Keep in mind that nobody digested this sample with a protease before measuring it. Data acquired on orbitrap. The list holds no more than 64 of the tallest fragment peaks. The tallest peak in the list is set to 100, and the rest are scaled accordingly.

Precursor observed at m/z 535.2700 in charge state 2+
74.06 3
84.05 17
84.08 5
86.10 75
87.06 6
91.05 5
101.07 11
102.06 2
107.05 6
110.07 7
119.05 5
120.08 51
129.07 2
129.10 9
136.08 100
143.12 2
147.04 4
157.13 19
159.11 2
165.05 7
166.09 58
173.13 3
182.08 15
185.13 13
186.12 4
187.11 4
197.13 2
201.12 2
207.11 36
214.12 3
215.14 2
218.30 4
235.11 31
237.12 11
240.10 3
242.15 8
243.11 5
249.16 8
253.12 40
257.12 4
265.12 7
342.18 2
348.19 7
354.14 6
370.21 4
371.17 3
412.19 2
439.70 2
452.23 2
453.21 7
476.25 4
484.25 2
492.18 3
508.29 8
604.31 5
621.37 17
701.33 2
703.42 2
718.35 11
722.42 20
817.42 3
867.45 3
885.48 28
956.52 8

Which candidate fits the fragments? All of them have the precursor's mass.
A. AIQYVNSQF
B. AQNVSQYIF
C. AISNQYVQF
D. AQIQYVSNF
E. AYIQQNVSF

E: AYIQQNVSF. b and y ions that find a matching peak: 3 for A, 1 for B, 2 for C, 2 for D and 8 for E.

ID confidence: 99%
Marked peaks: Y immonium 136.08, L/I immonium 86.10, y1 166.09, F immonium 120.08, y2 253.12, a2 207.11, b2 235.11, Q-NH3 immonium 84.05, Q immonium 101.07, b6 718.35, int. IQ 242.15, b3 348.19, N immonium 87.06, b5 604.31, int. QN 243.11, b4 476.25, int. IQQ 370.21, int. VS 187.11, int. NV-CO 186.12, int. QQ 257.12, b7 817.42, int. NV 214.12, int. QQN 371.17, int. IQQN 484.25, b6-NH3 701.33, int. QNV 342.18, int. VS-CO 159.11